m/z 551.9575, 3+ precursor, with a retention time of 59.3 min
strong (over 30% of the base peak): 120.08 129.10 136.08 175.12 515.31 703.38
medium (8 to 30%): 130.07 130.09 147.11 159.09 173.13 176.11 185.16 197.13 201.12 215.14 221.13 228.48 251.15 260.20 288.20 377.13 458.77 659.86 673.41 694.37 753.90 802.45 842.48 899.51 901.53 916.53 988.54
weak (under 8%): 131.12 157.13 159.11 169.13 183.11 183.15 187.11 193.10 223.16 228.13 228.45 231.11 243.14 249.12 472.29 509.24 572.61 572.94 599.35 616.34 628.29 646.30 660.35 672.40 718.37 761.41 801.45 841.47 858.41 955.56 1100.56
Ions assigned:
ion	m/z
y1 +R	175.12
y7	916.53
y7^2	458.77
y8^2 +I	515.31
y10^2 +SD	616.34
y11^2 +S	659.86
y12^2 +S	703.38
y13^2 +T	753.90
b2 +FT	249.12
y6-NH3	802.45
y7-NH3	899.51
y12-H2O^2	694.37
b2-H2O	231.11
a2	221.13
SSSD internal	377.13
F immonium	120.08
Assignment: FTSSSDIPVEFIRR 99%
Formula: C74H116N20O23
Calculated monoisotopic mass: 1652.8522 Da
Cleavages seen: 7 of 13
Source protein: Protein C3orf33 (C3orf33, Q6P1S2)
Position in protein: 62-75
Species: Homo sapiens
Measured neutral mass: 1652.851 Da

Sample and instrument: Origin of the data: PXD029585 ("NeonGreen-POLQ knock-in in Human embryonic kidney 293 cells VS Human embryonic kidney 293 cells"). The analysed material came from Homo sapiens. Experimental condition: strain: HEK-293T; material: nuclear extract; extract: mNeonGreen-Trap immunoprecipitation. Digestion enzyme: trypsin. The mass spectrometer used was Orbitrap Exploris 480, with HCD as the fragmentation method.